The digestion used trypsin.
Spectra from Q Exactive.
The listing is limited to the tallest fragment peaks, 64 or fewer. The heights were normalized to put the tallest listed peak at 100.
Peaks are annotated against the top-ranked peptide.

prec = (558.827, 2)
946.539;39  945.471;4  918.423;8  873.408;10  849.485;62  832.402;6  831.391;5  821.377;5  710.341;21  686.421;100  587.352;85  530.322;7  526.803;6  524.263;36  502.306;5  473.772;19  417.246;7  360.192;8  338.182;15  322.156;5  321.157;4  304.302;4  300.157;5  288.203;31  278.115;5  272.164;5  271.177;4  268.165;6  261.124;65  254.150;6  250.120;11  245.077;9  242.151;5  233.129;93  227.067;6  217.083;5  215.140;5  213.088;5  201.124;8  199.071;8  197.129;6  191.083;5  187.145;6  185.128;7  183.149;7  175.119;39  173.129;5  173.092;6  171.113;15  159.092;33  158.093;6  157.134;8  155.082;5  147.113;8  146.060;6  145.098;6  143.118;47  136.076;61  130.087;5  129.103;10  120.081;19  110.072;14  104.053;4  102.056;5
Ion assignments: immonium E = 102.056; immonium Y = 136.076; a2 = 143.118; y1-NH3 = 158.093; b2 = 171.113; y1 = 175.119; PY-CO internal = 233.129; PY internal = 261.124; b3 = 268.165; y2-NH3 = 271.177; y2 = 288.203; GIE internal = 300.157; PYV internal = 360.192; y3 = 417.246; y8++ = 473.772; y5 = 587.352; y6 = 686.421; y7 = 849.485; y8 = 946.539
Match: GLPYVGIEIR
Match confidence: very high, 99%
Theoretical neutral mass: 1115.6339 Da; Intensity explained: 65%; Cleavages seen: 7 of 9; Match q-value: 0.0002; Order not fixed by the main ion series: G1-L2, G6-I7